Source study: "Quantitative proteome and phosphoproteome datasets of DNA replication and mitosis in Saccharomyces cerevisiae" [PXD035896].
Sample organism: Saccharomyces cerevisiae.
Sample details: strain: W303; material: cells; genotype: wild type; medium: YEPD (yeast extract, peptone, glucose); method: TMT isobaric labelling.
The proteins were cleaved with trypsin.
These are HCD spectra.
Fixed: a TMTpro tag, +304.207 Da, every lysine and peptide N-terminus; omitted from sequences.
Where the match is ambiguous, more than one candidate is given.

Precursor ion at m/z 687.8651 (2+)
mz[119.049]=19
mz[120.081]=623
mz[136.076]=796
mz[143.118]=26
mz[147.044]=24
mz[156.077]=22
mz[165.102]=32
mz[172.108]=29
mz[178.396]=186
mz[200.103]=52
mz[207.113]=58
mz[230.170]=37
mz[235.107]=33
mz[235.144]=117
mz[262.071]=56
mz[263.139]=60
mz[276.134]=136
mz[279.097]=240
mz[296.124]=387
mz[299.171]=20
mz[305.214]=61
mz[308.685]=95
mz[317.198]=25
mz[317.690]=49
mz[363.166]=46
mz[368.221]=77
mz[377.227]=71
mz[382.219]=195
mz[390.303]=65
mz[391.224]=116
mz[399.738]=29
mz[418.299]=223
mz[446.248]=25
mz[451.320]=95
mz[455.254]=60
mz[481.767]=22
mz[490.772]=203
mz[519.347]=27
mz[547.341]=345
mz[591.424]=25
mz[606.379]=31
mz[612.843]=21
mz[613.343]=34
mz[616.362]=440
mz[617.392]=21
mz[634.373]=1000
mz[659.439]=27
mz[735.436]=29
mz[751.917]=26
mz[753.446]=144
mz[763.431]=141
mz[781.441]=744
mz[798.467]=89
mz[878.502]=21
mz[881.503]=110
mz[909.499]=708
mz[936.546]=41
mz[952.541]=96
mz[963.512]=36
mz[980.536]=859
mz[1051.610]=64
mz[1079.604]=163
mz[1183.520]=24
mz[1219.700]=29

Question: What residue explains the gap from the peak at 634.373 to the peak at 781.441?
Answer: Difference 147.068, in line with phenylalanine (F) (residue mass 147.068).

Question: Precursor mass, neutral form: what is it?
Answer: It comes to 1373.716 Da, via (m/z − 1.00728) × 2.

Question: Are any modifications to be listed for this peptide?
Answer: None.

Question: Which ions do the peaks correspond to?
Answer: {"120.081": "Imm-F", "136.076": "Imm-Y", "172.108": "int QA-CO", "200.103": "int QA", "207.113": "int SF-CO", "235.107": "int SF", "235.144": "int VY-CO", "263.139": "int VY", "276.134": "int FQ", "279.097": "y2-NH3", "296.124": "y2", "299.171": "int QAV", "305.214": "tag ion", "363.166": "int SFQ", "390.303": "a1", "418.299": "b1", "519.347": "a2", "547.341": "b2", "606.379": "a3", "616.362": "b3-H2O", "634.373": "b3", "753.446": "a4", "763.431": "b4-H2O", "781.441": "b4", "881.503": "a5", "909.499": "b5", "952.541": "a6", "963.512": "b6-NH3", "980.536": "b6", "1051.610": "a7", "1079.604": "b7"}

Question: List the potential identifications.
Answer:
1. LESFQAVYN, probability 99%

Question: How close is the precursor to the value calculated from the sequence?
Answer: Taking 687.8649 as the calculated m/z, the error equals +0.3 ppm.

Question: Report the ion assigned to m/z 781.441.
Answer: m/z 781.441 = b4; the first 4 residues (LESF), charge 1+.